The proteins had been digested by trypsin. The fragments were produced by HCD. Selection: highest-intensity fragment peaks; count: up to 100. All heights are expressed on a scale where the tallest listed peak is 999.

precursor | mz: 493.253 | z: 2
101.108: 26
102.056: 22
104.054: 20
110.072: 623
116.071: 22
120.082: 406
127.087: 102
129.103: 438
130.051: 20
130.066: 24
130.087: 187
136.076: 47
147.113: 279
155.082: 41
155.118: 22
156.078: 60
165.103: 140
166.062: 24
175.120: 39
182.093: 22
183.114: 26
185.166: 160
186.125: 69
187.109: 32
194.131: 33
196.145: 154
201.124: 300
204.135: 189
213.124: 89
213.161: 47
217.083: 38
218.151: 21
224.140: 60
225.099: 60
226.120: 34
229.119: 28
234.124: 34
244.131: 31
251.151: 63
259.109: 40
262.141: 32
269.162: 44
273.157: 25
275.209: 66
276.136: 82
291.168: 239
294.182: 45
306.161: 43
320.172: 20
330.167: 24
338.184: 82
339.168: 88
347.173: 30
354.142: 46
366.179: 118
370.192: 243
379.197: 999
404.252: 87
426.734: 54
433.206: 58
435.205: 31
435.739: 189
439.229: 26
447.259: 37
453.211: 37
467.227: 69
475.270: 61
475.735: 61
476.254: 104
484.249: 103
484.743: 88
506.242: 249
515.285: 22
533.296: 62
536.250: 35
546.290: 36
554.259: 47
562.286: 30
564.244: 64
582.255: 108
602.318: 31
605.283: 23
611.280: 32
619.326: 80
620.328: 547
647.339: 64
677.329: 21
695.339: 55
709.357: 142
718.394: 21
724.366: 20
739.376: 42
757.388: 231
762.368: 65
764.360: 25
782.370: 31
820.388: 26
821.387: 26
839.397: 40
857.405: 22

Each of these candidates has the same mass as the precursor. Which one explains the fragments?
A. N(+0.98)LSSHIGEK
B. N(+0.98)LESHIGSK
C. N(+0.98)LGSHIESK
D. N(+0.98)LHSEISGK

D fits best. Ion matches (b and y): 6 for A, 10 for B, 6 for C and 16 for D.

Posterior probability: 0.99
Annotation:
101.108 imm K
102.056 imm E
110.072 imm H
129.103 y1-H2O
130.087 y1-NH3
147.113 y1
186.125 y2-H2O
187.109 y2-NH3
201.124 a2
204.135 y2
217.083 internal SE
225.099 internal HS
229.119 b2
251.151 internal LH
273.157 y3-H2O
291.168 y3
330.167 internal SEI
338.184 a3
339.168 b6-H2O(2+)
354.142 internal HSE
366.179 b3
370.192 y7-H2O(2+)
379.197 y7(2+)
404.252 y4
426.734 y8-H2O(2+)
435.205 b4-H2O
435.739 y8(2+)
453.211 b4
467.227 internal LHSE
484.249 precursor-H2O(2+)
484.743 precursor-NH3(2+)
515.285 y5-H2O
533.296 y5
554.259 a5
564.244 b5-H2O
582.255 b5
602.318 y6-H2O
620.328 y6
677.329 b6-H2O
695.339 b6
739.376 y7-H2O
757.388 y7
764.360 b7-H2O
782.370 b7
821.387 b8-H2O
839.397 b8